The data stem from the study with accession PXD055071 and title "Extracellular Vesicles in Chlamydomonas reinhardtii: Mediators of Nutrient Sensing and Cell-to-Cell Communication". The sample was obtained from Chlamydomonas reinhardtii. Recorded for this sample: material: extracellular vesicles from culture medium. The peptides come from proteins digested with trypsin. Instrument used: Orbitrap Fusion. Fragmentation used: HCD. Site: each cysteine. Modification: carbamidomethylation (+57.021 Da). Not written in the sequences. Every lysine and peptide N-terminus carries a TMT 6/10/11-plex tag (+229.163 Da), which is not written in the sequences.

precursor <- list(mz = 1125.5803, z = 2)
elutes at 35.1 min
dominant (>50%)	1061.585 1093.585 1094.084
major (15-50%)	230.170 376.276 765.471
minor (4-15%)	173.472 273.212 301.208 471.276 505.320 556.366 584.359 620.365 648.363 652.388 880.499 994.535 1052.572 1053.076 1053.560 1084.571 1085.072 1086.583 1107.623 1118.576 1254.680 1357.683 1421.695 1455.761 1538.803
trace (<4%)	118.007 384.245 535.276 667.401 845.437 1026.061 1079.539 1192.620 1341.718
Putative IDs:
1. AM(ox)SIM(ox)NSFINDIFEK (prob. 99%)
Mods: oxidation on M2 and oxidation on M5
Molecular formula: C94[13C]8H162N20[15N]2O30S2
Calculated monoisotopic mass: 2249.1478 Da
Precursor error: -0.8 ppm
Share of listed intensity explained: 66%
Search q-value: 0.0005
Residues the ladder does not order: M2-S3
Peak assignments: 1094.084 = p-CH4SO^2+ M+1, 1093.585 = p-CH4SO^2+, 230.170 = whole tag, 765.471 = y4, 376.276 = y1, 652.388 = y3, 994.535 = y6, 505.320 = y2, 620.365 = a4, 301.208 = b1, 1107.623 = y7, 1421.695 = b11-CH4SO, 1254.680 = y8, 273.212 = a1, 584.359 = b4-CH4SO, 1455.761 = y10, 880.499 = y5, 1538.803 = y11-CH4SO, 471.276 = b3-CH4SO, 648.363 = b4, 1341.718 = y9, 384.245 = b2-CH4SO, 535.276 = b3, 1079.539 = b8-CH4SO, 1192.620 = b9-CH4SO, 845.437 = b6-CH4SO